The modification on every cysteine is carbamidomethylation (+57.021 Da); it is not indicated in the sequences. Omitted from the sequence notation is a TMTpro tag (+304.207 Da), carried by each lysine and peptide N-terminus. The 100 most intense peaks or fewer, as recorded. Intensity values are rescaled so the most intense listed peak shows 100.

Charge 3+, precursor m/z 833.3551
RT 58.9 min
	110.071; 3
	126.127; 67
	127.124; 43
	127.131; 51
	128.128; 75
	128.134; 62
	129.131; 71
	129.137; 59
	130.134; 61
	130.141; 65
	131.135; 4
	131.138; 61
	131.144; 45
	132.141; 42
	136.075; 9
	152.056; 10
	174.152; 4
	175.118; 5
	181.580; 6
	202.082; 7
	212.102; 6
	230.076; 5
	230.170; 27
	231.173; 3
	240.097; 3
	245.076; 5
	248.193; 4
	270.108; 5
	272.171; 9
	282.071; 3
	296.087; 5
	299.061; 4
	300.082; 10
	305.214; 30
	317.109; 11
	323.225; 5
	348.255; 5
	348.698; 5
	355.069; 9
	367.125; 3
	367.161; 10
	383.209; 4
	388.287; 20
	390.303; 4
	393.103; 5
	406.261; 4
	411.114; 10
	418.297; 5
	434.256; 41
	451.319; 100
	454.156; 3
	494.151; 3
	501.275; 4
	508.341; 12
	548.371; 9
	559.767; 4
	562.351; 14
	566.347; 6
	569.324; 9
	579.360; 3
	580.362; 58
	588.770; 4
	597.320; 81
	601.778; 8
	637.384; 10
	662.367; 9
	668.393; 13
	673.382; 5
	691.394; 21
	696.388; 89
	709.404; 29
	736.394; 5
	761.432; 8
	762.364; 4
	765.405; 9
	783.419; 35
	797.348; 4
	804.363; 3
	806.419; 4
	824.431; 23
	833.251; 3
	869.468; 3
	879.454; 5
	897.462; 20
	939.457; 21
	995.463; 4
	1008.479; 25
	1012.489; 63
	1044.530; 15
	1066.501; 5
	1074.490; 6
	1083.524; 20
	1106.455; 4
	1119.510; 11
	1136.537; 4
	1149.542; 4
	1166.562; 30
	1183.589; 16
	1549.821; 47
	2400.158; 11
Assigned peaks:
reporter ion	126.127
reporter ion	127.124
reporter ion	127.131
reporter ion	128.128
reporter ion	128.134
reporter ion	129.131
reporter ion	129.137
reporter ion	130.134
reporter ion	130.141
reporter ion	131.135
reporter ion	131.138
reporter ion	131.144
reporter ion	132.141
imm. Y	136.075
internal-SN	202.082
internal-ND	230.076
internal-DE	245.076
tag ion	305.214
internal-SND	317.109
a1	406.261
b1	434.256
y1	451.319
y2-H2O	562.351
a2	569.324
y2	580.362
b2	597.320
a3	668.393
y3-H2O	691.394
b3	696.388
y3	709.404
b4-H2O	765.405
b4	783.419
y4-H2O	806.419
y4	824.431
a5	869.468
b5-H2O	879.454
b5	897.462
y5	939.457
b6-NH3	995.463
y6-H3PO4	1008.479
b6	1012.489
b7-NH3	1066.501
b7	1083.524
y6	1106.455
y7-H3PO4	1136.537
b8-H3PO4	1166.562
Best match: EYVSNDAT[Phospho]QS[Phospho]DDEEK, confident, 99%
Mods: phosphorylation on T8 and phosphorylation on S10 | Chemical formula: C85[13C]14H156N20[15N]4O46P2 | Theoretical neutral mass: 2497.0432 Da | Precursor error: +0.1 ppm | Cleavages seen: 13 of 14 | Protein: WD repeat-containing protein 44 (Wdr44, Q6NVE8) | Position in protein: 396-410 | Precursor neutral mass: 2497.043 Da | Residues the ladder does not order: T8-Q9

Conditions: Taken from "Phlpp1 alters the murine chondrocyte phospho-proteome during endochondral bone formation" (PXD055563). Species: Mus musculus. Sample conditions: material: chondrocytes; extract: phosphopeptide enriched (Fe-NTA); fraction: 03. For digestion, trypsin was used. Data were collected on Orbitrap Fusion Lumos.